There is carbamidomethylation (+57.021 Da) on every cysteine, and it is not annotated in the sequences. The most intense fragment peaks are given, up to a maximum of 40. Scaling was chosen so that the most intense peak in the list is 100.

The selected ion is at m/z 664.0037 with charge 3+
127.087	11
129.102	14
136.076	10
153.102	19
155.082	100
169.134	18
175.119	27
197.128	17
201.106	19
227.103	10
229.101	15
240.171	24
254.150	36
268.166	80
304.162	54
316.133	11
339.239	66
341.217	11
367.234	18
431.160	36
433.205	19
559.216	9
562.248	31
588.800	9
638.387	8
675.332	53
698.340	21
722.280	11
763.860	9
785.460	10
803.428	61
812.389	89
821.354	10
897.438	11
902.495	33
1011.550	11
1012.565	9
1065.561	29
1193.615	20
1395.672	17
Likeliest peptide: VPGLPMSDQYVKLEEER
Conf.: 99%
Runners-up: none close
Protein: AP-3 complex subunit delta-1 (AP3D1, O14617)
Order not shown by the fragments: V1-P2, S7-D8
Fragment annotation:
| m/z | ion |
|---|---|
| 175.119 | y1 |
| 304.162 | y2 |
| 433.205 | y3 |
| 562.248 | y4 |
| 675.332 | y5 |
| 803.428 | y6 |
| 902.495 | y7 |
| 1065.561 | y8 |
| 1193.615 | y9 |
| 1395.672 | y11 |
| 698.340 | y11++ |
| 763.860 | y12++ |
| 812.389 | y13++ |
| 897.438 | y15++ |
| 197.128 | b2 |
| 254.150 | b3 |
| 367.234 | b4 |
| 588.800 | y9-NH3++ |
| 169.134 | a2 |
| 339.239 | a4 |
| 127.087 | PG-CO internal |
| 155.082 | PG internal |
| 201.106 | PM-CO internal |
| 229.101 | PM internal |
| 268.166 | PGL internal |
| 316.133 | PMS internal |
| 431.160 | PMSD internal |
| 559.216 | PMSDQ internal |
| 722.280 | PMSDQY internal |
| 136.076 | imm(Y) |

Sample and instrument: The sample comes from Homo sapiens. Digestion of the proteins employed trypsin. Fragmentation mode: HCD.